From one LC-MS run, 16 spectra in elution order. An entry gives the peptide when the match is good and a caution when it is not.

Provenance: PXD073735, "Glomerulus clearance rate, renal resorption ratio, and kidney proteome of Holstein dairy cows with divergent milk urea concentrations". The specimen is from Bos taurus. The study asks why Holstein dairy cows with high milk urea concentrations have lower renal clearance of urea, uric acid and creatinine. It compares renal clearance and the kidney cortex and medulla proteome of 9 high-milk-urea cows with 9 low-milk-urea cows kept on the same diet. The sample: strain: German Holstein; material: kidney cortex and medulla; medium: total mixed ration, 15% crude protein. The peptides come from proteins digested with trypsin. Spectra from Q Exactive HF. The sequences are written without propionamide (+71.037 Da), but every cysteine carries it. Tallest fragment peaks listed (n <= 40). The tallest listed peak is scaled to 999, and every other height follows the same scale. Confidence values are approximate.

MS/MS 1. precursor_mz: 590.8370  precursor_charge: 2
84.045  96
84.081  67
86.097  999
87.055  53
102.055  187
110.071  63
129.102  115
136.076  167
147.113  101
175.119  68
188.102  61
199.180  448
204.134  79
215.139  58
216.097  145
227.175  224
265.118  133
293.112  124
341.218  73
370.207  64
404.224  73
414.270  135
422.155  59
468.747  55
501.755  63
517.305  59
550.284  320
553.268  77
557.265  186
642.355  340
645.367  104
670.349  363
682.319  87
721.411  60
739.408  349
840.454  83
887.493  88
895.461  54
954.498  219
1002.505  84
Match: ILNTPNNPLGK - 99%
Monoisotopic mass: 1179.6612 Da
Cleavages seen: 7 of 10
Peptide ends: one end was not made by the enzyme
Marked peaks:
84.045  96 = ?
84.081  67 = immonium K-NH3
86.097  999 = immonium L/I
87.055  53 = immonium N
102.055  187 = ?
110.071  63 = ?
129.102  115 = y1-H2O
136.076  167 = ?
147.113  101 = y1
175.119  68 = ?
188.102  61 = int NT-CO
199.180  448 = a2
204.134  79 = y2
215.139  58 = ?
216.097  145 = int NT
227.175  224 = b2
265.118  133 = ?
293.112  124 = ?
341.218  73 = b3
370.207  64 = y7^2
404.224  73 = ?
414.270  135 = y4
422.155  59 = ?
468.747  55 = y9-H2O^2
501.755  63 = ?
517.305  59 = ?
550.284  320 = ?
553.268  77 = ?
557.265  186 = ?
642.355  340 = y6
645.367  104 = ?
670.349  363 = ?
682.319  87 = ?
721.411  60 = ?
739.408  349 = y7
840.454  83 = y8
887.493  88 = ?
895.461  54 = ?
954.498  219 = y9
1002.505  84 = ?

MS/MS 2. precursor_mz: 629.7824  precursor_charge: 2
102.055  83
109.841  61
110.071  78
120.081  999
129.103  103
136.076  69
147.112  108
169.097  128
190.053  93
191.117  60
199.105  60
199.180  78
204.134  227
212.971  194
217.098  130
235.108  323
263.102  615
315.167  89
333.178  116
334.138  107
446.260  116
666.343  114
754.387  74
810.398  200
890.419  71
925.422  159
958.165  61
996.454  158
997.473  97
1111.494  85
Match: FDADGSGYLEGK - 99%
Monoisotopic mass: 1257.5513 Da
Cleavages seen: 9 of 11
Peptide ends: one end was not made by the enzyme
Marked peaks:
102.055  83 = immonium E
109.841  61 = ?
110.071  78 = ?
120.081  999 = immonium F
129.103  103 = y1-H2O
136.076  69 = immonium Y
147.112  108 = y1
169.097  128 = ?
190.053  93 = ?
191.117  60 = ?
199.105  60 = ?
199.180  78 = ?
204.134  227 = y2
212.971  194 = ?
217.098  130 = ?
235.108  323 = a2
263.102  615 = b2
315.167  89 = y3-H2O
333.178  116 = y3
334.138  107 = b3
446.260  116 = y4
666.343  114 = y6
754.387  74 = ?
810.398  200 = y8
890.419  71 = ?
925.422  159 = y9
958.165  61 = ?
996.454  158 = y10
997.473  97 = ?
1111.494  85 = y11

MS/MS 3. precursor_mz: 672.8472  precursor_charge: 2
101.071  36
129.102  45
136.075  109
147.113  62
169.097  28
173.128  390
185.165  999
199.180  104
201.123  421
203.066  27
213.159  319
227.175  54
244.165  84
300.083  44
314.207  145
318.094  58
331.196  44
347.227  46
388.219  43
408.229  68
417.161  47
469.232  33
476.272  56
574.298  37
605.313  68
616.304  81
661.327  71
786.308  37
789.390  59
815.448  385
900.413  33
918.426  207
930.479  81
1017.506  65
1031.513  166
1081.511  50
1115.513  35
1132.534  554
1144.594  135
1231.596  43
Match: IVN[Deamidated]SDPIEESIK - 99%
Monoisotopic mass: 1343.6820 Da
Cleavages seen: 9 of 11
Marked peaks:
101.071  36 = ?
129.102  45 = y1-H2O
136.075  109 = ?
147.113  62 = y1
169.097  28 = ?
173.128  390 = int SI-CO
185.165  999 = a2
199.180  104 = ?
201.123  421 = int SI
203.066  27 = int N[Deamidated]S
213.159  319 = b2
227.175  54 = ?
244.165  84 = ?
300.083  44 = int N[Deamidated]SD-H2O
314.207  145 = ?
318.094  58 = int N[Deamidated]SD
331.196  44 = ?
347.227  46 = y3
388.219  43 = ?
408.229  68 = y7^2
417.161  47 = int VN[Deamidated]SD
469.232  33 = int PIEE
476.272  56 = y4
574.298  37 = ?
605.313  68 = y5
616.304  81 = y11^2
661.327  71 = ?
786.308  37 = ?
789.390  59 = ?
815.448  385 = y7
900.413  33 = ?
918.426  207 = ?
930.479  81 = y8
1017.506  65 = y9
1031.513  166 = ?
1081.511  50 = ?
1115.513  35 = y10-NH3
1132.534  554 = y10
1144.594  135 = ?
1231.596  43 = y11

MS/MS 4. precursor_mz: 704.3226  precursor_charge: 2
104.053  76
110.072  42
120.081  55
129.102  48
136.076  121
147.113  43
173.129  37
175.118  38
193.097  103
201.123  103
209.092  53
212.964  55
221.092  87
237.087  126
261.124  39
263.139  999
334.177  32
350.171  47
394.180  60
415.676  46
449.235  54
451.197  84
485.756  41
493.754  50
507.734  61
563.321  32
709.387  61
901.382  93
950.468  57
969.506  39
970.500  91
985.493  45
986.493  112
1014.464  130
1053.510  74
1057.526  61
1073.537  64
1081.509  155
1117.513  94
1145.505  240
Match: RPEM[Oxidation]GDQALMPF - 65%
Marked peaks:
104.053  76 = immonium M
110.072  42 = ?
120.081  55 = immonium F
129.102  48 = ?
136.076  121 = ?
147.113  43 = ?
173.129  37 = ?
175.118  38 = ?
193.097  103 = ?
201.123  103 = ?
209.092  53 = ?
212.964  55 = ?
221.092  87 = ?
237.087  126 = ?
261.124  39 = ?
263.139  999 = y2
334.177  32 = ?
350.171  47 = ?
394.180  60 = y3
415.676  46 = b7^2
449.235  54 = ?
451.197  84 = b8^2
485.756  41 = ?
493.754  50 = ?
507.734  61 = b9^2
563.321  32 = ?
709.387  61 = ?
901.382  93 = b8
950.468  57 = b9-CH4SO
969.506  39 = ?
970.500  91 = ?
985.493  45 = ?
986.493  112 = ?
1014.464  130 = b9
1053.510  74 = ?
1057.526  61 = ?
1073.537  64 = ?
1081.509  155 = b10-CH4SO
1117.513  94 = a10
1145.505  240 = b10

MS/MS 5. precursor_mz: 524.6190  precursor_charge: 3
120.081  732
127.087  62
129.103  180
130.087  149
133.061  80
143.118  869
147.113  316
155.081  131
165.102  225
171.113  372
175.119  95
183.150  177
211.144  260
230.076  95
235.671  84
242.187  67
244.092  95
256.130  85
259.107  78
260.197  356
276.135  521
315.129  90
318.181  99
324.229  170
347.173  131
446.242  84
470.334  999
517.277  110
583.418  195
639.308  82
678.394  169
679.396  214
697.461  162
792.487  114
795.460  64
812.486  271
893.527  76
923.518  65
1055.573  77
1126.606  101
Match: AVFQAN[Deamidated]QDNLPILK - 80%; else AVFQANQ[Deamidated]DNLPILK - 20%
Positional isomers that this scan does not fully resolve.
Marked peaks for the leading candidate:
120.081  732 = immonium F
127.087  62 = ?
129.103  180 = y1-H2O
130.087  149 = y1-NH3
133.061  80 = ?
143.118  869 = a2
147.113  316 = y1
155.081  131 = ?
165.102  225 = ?
171.113  372 = b2
175.119  95 = ?
183.150  177 = int LP-CO
211.144  260 = int LP
230.076  95 = int DN
235.671  84 = y4^2
242.187  67 = y2-H2O
244.092  95 = int N[Deamidated]Q
256.130  85 = ?
259.107  78 = ?
260.197  356 = y2
276.135  521 = int FQ
315.129  90 = int QAN[Deamidated]
318.181  99 = b3
324.229  170 = int LPI
347.173  131 = int FQA
446.242  84 = b4
470.334  999 = y4
517.277  110 = b5
583.418  195 = y5
639.308  82 = ?
678.394  169 = ?
679.396  214 = ?
697.461  162 = y6
792.487  114 = ?
795.460  64 = y7-NH3
812.486  271 = y7
893.527  76 = ?
923.518  65 = y8-NH3
1055.573  77 = y9
1126.606  101 = y10

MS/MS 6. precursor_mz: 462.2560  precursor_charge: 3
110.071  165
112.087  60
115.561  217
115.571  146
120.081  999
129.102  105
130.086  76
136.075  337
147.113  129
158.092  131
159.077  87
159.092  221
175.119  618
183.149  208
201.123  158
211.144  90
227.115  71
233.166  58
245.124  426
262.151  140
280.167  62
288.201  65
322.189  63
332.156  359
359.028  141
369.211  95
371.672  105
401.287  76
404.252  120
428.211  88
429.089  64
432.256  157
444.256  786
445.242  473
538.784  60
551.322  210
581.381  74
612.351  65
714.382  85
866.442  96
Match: TGLPLSTYFSAVK selected as M+1 - 95%
Monoisotopic mass: 1382.7446 Da
Cleavages seen: 6 of 12
Marked peaks:
110.071  165 = ?
112.087  60 = ?
115.561  217 = ?
115.571  146 = ?
120.081  999 = immonium F
129.102  105 = y1-H2O
130.086  76 = y1-NH3
136.075  337 = immonium Y
147.113  129 = y1
158.092  131 = ?
159.077  87 = b2
159.092  221 = ?
175.119  618 = ?
183.149  208 = ?
201.123  158 = ?
211.144  90 = ?
227.115  71 = ?
233.166  58 = ?
245.124  426 = ?
262.151  140 = ?
280.167  62 = ?
288.201  65 = ?
322.189  63 = ?
332.156  359 = ?
359.028  141 = ?
369.211  95 = b4
371.672  105 = ?
401.287  76 = ?
404.252  120 = y4
428.211  88 = ?
429.089  64 = ?
432.256  157 = ?
444.256  786 = ?
445.242  473 = ?
538.784  60 = ?
551.322  210 = y5
581.381  74 = ?
612.351  65 = ?
714.382  85 = y6
866.442  96 = ?

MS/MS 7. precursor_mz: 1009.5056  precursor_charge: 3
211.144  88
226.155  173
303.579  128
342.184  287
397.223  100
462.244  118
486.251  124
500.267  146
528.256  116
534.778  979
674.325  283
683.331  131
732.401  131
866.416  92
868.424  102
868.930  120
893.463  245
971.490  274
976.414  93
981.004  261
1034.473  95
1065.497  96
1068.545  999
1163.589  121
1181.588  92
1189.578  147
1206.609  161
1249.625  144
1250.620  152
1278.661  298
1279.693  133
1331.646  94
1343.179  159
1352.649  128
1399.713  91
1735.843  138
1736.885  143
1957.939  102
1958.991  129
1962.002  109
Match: MPLWSSYTVPKPGDTSPLPPTVPDCLR selected as M+1 - 90%
Monoisotopic mass: 3024.5089 Da
Cleavages seen: 9 of 26
Marked peaks:
211.144  88 = int PL
226.155  173 = int PK
303.579  128 = ?
342.184  287 = b3
397.223  100 = int PLW
462.244  118 = y3
486.251  124 = y8^2
500.267  146 = a4
528.256  116 = b4
534.778  979 = y9^2
674.325  283 = y5
683.331  131 = ?
732.401  131 = ?
866.416  92 = ?
868.424  102 = y16^2
868.930  120 = y16^2 13C
893.463  245 = ?
971.490  274 = y8
976.414  93 = ?
981.004  261 = y18^2
1034.473  95 = ?
1065.497  96 = b9
1068.545  999 = y9
1163.589  121 = ?
1181.588  92 = ?
1189.578  147 = ?
1206.609  161 = ?
1249.625  144 = y23^2
1250.620  152 = ?
1278.661  298 = y11
1279.693  133 = ?
1331.646  94 = ?
1343.179  159 = ?
1352.649  128 = ?
1399.713  91 = ?
1735.843  138 = y16
1736.885  143 = ?
1957.939  102 = b18
1958.991  129 = ?
1962.002  109 = ?

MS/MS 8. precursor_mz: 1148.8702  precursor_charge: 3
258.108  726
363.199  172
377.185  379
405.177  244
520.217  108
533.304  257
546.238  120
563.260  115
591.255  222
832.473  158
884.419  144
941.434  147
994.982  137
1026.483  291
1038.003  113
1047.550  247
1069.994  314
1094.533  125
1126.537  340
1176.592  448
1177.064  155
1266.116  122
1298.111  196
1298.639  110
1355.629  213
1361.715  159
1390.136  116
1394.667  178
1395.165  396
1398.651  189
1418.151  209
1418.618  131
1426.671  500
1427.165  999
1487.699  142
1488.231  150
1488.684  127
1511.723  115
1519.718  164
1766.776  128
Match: AADFWGSNNEVLSGLDM[Oxidation]EEGKEGGTWLGISTR selected as M+2 - 70%; else AADFWGSNN[Deamidated]EVLSGLDM[Oxidation]EEGKEGGTWLGISTR selected as M+1 - 15%
A deamidated peptide is hard to tell from a heavier isotope of the unmodified one.
Marked peaks for the leading candidate:
258.108  726 = b3
363.199  172 = y3
377.185  379 = a4
405.177  244 = b4
520.217  108 = int ADFW
533.304  257 = y5
546.238  120 = ?
563.260  115 = a5
591.255  222 = b5
832.473  158 = y7
884.419  144 = ?
941.434  147 = y17^2
994.982  137 = ?
1026.483  291 = y19^2
1038.003  113 = y20-CH4SO^2
1047.550  247 = y10
1069.994  314 = y20^2
1094.533  125 = ?
1126.537  340 = y21^2
1176.592  448 = y11
1177.064  155 = ?
1266.116  122 = ?
1298.111  196 = ?
1298.639  110 = ?
1355.629  213 = ?
1361.715  159 = y13
1390.136  116 = ?
1394.667  178 = y27-CH4SO^2
1395.165  396 = y27-CH4SO^2 13C
1398.651  189 = ?
1418.151  209 = y27-NH3^2
1418.618  131 = ?
1426.671  500 = y27^2
1427.165  999 = y27^2 13C
1487.699  142 = ?
1488.231  150 = ?
1488.684  127 = ?
1511.723  115 = ?
1519.718  164 = y28^2
1766.776  128 = ?

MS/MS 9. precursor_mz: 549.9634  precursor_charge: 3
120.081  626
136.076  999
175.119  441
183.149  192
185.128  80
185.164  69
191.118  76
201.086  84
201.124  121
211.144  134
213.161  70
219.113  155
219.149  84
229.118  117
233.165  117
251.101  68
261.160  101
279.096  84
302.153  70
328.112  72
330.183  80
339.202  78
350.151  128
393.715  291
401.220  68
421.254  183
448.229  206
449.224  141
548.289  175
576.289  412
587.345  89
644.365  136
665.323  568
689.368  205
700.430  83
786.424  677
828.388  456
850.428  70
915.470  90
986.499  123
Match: FAMVVIAEPLQSWR selected as M+1 - 99%
Monoisotopic mass: 1645.8650 Da
Cleavages seen: 11 of 13
Marked peaks:
120.081  626 = immonium F
136.076  999 = ?
175.119  441 = y1
183.149  192 = int PL-CO
185.128  80 = int IA
185.164  69 = int VI-CO
191.118  76 = a2
201.086  84 = int AE
201.124  121 = ?
211.144  134 = int PL
213.161  70 = int VI
219.113  155 = b2
219.149  84 = ?
229.118  117 = ?
233.165  117 = ?
251.101  68 = ?
261.160  101 = ?
279.096  84 = ?
302.153  70 = int AMV
328.112  72 = ?
330.183  80 = int MVV
339.202  78 = int PLQ
350.151  128 = b3
393.715  291 = y6^2
401.220  68 = int AMVV
421.254  183 = ?
448.229  206 = y3
449.224  141 = b4
548.289  175 = b5
576.289  412 = y4
587.345  89 = ?
644.365  136 = ?
665.323  568 = ?
689.368  205 = y5
700.430  83 = ?
786.424  677 = y6
828.388  456 = ?
850.428  70 = ?
915.470  90 = y7
986.499  123 = y8

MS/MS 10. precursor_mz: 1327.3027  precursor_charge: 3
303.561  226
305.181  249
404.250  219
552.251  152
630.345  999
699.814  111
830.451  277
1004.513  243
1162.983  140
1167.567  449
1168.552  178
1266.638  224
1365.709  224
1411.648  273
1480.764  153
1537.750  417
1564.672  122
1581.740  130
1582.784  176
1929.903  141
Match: HEWVTTEN[Deamidated]GVGTVGISNFAQEALGDVVYCSLPEVGTK selected as M+1 - 90%
Monoisotopic mass: 3977.8993 Da
Cleavages seen: 13 of 36
Marked peaks:
303.561  226 = ?
305.181  249 = y3
404.250  219 = y4
552.251  152 = b4
630.345  999 = y6
699.814  111 = ?
830.451  277 = y8
1004.513  243 = y9
1162.983  140 = ?
1167.567  449 = y10
1168.552  178 = ?
1266.638  224 = y11
1365.709  224 = y12
1411.648  273 = b13
1480.764  153 = ?
1537.750  417 = y14
1564.672  122 = ?
1581.740  130 = b15
1582.784  176 = ?
1929.903  141 = b18

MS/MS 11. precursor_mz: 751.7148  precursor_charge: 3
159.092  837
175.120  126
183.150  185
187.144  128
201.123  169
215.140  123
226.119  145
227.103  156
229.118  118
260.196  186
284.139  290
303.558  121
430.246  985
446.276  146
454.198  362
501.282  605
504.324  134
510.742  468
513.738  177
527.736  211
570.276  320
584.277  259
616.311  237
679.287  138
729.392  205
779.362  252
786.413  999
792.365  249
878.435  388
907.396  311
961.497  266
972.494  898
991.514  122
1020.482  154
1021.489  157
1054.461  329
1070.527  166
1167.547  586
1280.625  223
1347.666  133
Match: IPEWEHLDFIWGLDAPWK selected as M+1 - 99%
Monoisotopic mass: 2251.1102 Da
Cleavages seen: 11 of 17
Marked peaks:
159.092  837 = immonium W
175.120  126 = ?
183.150  185 = a2
187.144  128 = ?
201.123  169 = int LD-CO
215.140  123 = ?
226.119  145 = ?
227.103  156 = int PE
229.118  118 = int LD
260.196  186 = ?
284.139  290 = int PW
303.558  121 = ?
430.246  985 = y3
446.276  146 = ?
454.198  362 = ?
501.282  605 = y4
504.324  134 = ?
510.742  468 = b8^2
513.738  177 = ?
527.736  211 = ?
570.276  320 = ?
584.277  259 = b9^2
616.311  237 = y5
679.287  138 = int PEWEH
729.392  205 = y6
779.362  252 = ?
786.413  999 = y7
792.365  249 = b6
878.435  388 = ?
907.396  311 = ?
961.497  266 = ?
972.494  898 = y8
991.514  122 = ?
1020.482  154 = b8
1021.489  157 = y16^2
1054.461  329 = ?
1070.527  166 = ?
1167.547  586 = b9
1280.625  223 = b10
1347.666  133 = y11

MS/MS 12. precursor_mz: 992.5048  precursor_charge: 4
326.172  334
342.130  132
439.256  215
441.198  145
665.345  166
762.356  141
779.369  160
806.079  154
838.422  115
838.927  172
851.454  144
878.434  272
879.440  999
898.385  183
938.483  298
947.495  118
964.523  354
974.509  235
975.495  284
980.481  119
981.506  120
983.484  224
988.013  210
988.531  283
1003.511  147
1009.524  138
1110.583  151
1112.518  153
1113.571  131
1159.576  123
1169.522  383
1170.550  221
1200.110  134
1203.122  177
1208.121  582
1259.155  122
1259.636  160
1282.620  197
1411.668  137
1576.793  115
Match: VEPIPWNQAEGDLTPDEVVSLVNQGLQEGERDFGVK selected as M+2 - 55%
Marked peaks:
326.172  334 = b3
342.130  132 = int PDE
439.256  215 = b4
441.198  145 = int PDEV
665.345  166 = ?
762.356  141 = ?
779.369  160 = ?
806.079  154 = ?
838.422  115 = y15^2
838.927  172 = y15^2 13C
851.454  144 = ?
878.434  272 = ?
879.440  999 = ?
898.385  183 = ?
938.483  298 = y17^2
947.495  118 = ?
964.523  354 = ?
974.509  235 = ?
975.495  284 = ?
980.481  119 = ?
981.506  120 = ?
983.484  224 = ?
988.013  210 = y18^2
988.531  283 = ?
1003.511  147 = ?
1009.524  138 = ?
1110.583  151 = ?
1112.518  153 = ?
1113.571  131 = ?
1159.576  123 = y21^2
1169.522  383 = ?
1170.550  221 = ?
1200.110  134 = ?
1203.122  177 = ?
1208.121  582 = y22^2
1259.155  122 = ?
1259.636  160 = y11-H2O
1282.620  197 = ?
1411.668  137 = ?
1576.793  115 = y14

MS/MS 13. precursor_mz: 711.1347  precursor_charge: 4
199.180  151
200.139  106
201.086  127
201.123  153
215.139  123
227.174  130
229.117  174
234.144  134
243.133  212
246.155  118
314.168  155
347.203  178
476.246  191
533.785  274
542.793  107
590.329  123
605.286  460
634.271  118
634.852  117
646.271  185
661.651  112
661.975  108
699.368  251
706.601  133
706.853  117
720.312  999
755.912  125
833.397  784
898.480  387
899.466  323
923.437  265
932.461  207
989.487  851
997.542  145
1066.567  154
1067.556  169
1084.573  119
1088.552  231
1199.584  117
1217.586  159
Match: ITFHTLGGAVSLAELLEVGVLDEETAR selected as M+1 - 99%
Monoisotopic mass: 2839.4967 Da
Cleavages seen: 17 of 26
Marked peaks:
199.180  151 = int LL-CO
200.139  106 = ?
201.086  127 = int AE
201.123  153 = int SL
215.139  123 = b2
227.174  130 = int LL
229.117  174 = int EV
234.144  134 = ?
243.133  212 = int EL
246.155  118 = y2
314.168  155 = int LAE
347.203  178 = y3
476.246  191 = y4
533.785  274 = b11-H2O^2
542.793  107 = b11^2
590.329  123 = b12-H2O^2
605.286  460 = y5
634.271  118 = ?
634.852  117 = b13^2
646.271  185 = ?
661.651  112 = ?
661.975  108 = ?
699.368  251 = b14^2
706.601  133 = ?
706.853  117 = ?
720.312  999 = y6
755.912  125 = b15^2
833.397  784 = y7
898.480  387 = b9
899.466  323 = ?
923.437  265 = ?
932.461  207 = y8
989.487  851 = y9
997.542  145 = b10
1066.567  154 = b11-H2O
1067.556  169 = ?
1084.573  119 = b11
1088.552  231 = y10
1199.584  117 = y11-H2O
1217.586  159 = y11

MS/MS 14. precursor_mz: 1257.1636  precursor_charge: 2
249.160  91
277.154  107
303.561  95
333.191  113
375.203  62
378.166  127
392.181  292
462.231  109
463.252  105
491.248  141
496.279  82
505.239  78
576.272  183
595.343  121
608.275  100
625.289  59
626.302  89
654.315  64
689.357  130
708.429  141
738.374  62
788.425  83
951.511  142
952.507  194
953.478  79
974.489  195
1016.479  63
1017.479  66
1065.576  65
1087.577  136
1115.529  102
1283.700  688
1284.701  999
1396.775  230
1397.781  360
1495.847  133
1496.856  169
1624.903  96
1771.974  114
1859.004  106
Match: LYDVYSFQVIPVLGEVIAGDWK selected as M+2 - 95%
Monoisotopic mass: 2510.3097 Da
Cleavages seen: 14 of 21
Marked peaks:
249.160  91 = a2
277.154  107 = b2
303.561  95 = ?
333.191  113 = y2
375.203  62 = int FQV
378.166  127 = int YDV
392.181  292 = b3
462.231  109 = int SFQV
463.252  105 = a4
491.248  141 = b4
496.279  82 = ?
505.239  78 = y4
576.272  183 = y5
595.343  121 = int PVLGEV
608.275  100 = ?
625.289  59 = ?
626.302  89 = ?
654.315  64 = b5
689.357  130 = y6
708.429  141 = ?
738.374  62 = ?
788.425  83 = y7
951.511  142 = ?
952.507  194 = ?
953.478  79 = ?
974.489  195 = y9
1016.479  63 = b8
1017.479  66 = b8 13C
1065.576  65 = ?
1087.577  136 = y10
1115.529  102 = b9
1283.700  688 = y12
1284.701  999 = y12 13C
1396.775  230 = y13
1397.781  360 = y13 13C
1495.847  133 = y14
1496.856  169 = y14 13C
1624.903  96 = ?
1771.974  114 = ?
1859.004  106 = ?

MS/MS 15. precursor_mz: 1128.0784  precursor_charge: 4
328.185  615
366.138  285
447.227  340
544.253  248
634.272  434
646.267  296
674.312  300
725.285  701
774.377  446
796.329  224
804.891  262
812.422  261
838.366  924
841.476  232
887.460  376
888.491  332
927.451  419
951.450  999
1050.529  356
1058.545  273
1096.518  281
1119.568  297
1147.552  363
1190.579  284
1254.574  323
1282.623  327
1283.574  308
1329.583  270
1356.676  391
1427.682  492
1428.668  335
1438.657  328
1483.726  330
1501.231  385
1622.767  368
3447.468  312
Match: VDLLNQEIEFLKVLYDAEISQIHQSVTDTNVILSM[Oxidation]DNSR selected as M+3 - 55%
Marked peaks:
328.185  615 = b3
366.138  285 = ?
447.227  340 = ?
544.253  248 = ?
634.272  434 = ?
646.267  296 = ?
674.312  300 = ?
725.285  701 = y6
774.377  446 = ?
796.329  224 = ?
804.891  262 = ?
812.422  261 = b7
838.366  924 = y7
841.476  232 = ?
887.460  376 = y8-CH4SO
888.491  332 = ?
927.451  419 = ?
951.450  999 = y8
1050.529  356 = y9
1058.545  273 = b18-NH3^2
1096.518  281 = ?
1119.568  297 = ?
1147.552  363 = y10-NH3
1190.579  284 = ?
1254.574  323 = ?
1282.623  327 = ?
1283.574  308 = ?
1329.583  270 = ?
1356.676  391 = ?
1427.682  492 = ?
1428.668  335 = ?
1438.657  328 = ?
1483.726  330 = ?
1501.231  385 = ?
1622.767  368 = ?
3447.468  312 = ?

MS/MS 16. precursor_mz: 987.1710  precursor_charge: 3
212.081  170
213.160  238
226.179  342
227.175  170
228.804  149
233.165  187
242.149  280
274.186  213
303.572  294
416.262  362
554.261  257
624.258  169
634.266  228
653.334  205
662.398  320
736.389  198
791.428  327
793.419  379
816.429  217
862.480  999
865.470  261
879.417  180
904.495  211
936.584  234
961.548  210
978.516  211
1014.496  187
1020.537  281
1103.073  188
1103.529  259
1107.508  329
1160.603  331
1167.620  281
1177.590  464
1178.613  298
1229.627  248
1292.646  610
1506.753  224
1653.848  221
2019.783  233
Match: VAYTFDAGPNAVVFTLDDTVAEFVAAVR selected as M+1 - 90%
Monoisotopic mass: 2957.4811 Da
Cleavages seen: 8 of 27
Marked peaks:
212.081  170 = ?
213.160  238 = ?
226.179  342 = ?
227.175  170 = ?
228.804  149 = ?
233.165  187 = ?
242.149  280 = int VAA
274.186  213 = y2
303.572  294 = ?
416.262  362 = y4
554.261  257 = ?
624.258  169 = ?
634.266  228 = ?
653.334  205 = ?
662.398  320 = y6
736.389  198 = ?
791.428  327 = ?
793.419  379 = ?
816.429  217 = ?
862.480  999 = y8
865.470  261 = ?
879.417  180 = ?
904.495  211 = ?
936.584  234 = ?
961.548  210 = y9
978.516  211 = ?
1014.496  187 = ?
1020.537  281 = ?
1103.073  188 = ?
1103.529  259 = ?
1107.508  329 = b11
1160.603  331 = y11-NH3
1167.620  281 = ?
1177.590  464 = ?
1178.613  298 = ?
1229.627  248 = ?
1292.646  610 = y12
1506.753  224 = ?
1653.848  221 = y15
2019.783  233 = ?